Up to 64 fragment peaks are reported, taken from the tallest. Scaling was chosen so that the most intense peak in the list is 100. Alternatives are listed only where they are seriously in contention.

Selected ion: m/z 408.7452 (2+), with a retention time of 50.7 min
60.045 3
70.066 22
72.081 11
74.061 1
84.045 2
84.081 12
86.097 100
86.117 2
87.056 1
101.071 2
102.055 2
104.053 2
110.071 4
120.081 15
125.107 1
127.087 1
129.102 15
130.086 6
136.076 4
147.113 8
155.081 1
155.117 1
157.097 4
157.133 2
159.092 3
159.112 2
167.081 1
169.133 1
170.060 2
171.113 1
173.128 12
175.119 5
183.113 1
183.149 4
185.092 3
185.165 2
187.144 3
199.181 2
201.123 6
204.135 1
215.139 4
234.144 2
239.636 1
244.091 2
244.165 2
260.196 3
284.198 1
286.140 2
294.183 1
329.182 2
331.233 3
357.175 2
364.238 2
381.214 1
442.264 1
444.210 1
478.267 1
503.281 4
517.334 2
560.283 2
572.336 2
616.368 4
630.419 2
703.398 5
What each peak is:
mz,ion
147.113,y1 +K
260.196,y2 +L
331.233,y3 +A
503.281,y5 +GD
616.368,y6 +L
703.398,y7 +S
201.123,b2 +LS
129.102,y1-H2O
130.086,y1-NH3
183.113,b2-H2O
173.128,a2
171.113,int LG
244.091,int GDA
286.140,int LGD
357.175,int LGDA
60.045,imm(S)
84.081,imm(K-NH3)
86.097,imm(L/I)
Call: LSLGDALK (high, 99%)
Mods: none
Precursor mass error: +0.7 ppm
Bonds covered: 6 of 7
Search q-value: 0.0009
Residues whose order the peaks leave open: G4-D5

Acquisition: Organism: Phaeocystis antarctica. Protein digestion was performed with trypsin. Spectrometer: Q Exactive.